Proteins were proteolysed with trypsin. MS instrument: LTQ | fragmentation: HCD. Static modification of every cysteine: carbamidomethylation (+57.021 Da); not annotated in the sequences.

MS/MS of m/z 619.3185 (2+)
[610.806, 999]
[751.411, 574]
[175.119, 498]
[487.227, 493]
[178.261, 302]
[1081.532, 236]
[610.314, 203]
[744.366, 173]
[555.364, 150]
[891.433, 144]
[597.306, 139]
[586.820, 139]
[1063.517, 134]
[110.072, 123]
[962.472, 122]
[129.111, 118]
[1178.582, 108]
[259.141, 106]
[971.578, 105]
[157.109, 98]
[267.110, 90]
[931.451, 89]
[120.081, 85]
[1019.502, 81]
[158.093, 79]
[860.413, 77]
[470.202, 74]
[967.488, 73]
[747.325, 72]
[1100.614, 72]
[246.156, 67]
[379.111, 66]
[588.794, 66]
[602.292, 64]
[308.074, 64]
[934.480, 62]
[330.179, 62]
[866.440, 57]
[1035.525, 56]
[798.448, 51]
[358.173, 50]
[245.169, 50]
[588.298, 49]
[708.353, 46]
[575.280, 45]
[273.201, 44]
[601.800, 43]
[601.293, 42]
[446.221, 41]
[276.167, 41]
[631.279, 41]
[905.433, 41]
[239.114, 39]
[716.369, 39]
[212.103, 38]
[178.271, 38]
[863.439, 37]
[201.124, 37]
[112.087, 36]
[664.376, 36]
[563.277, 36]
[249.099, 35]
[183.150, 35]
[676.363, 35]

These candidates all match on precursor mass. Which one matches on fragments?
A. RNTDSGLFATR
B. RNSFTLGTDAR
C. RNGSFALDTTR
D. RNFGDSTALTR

Answer: A, RNTDSGLFATR. Matching the b and y ions to the spectrum gives 14 for A, 5 for B, 7 for C and 6 for D.

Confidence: 0.99
Fragment matches: 610.806 precursor-NH3^2, 751.411 y7, 175.119 y1, 487.227 b4, 1081.532 y10, 610.314 precursor-H2O^2, 744.366 b7, 891.433 b8, 1063.517 b10, 962.472 b9, 259.141 y2-NH3, 157.109 y1-H2O, 120.081 immonium F, 158.093 y1-NH3, 470.202 b4-NH3, 967.488 y9, 934.480 a9, 330.179 y3-NH3, 866.440 y8, 1035.525 a10, 446.221 b8^2, 276.167 y2, 631.279 b6, 716.369 a7, 863.439 a8, 112.087 immonium R-NH3, 664.376 y6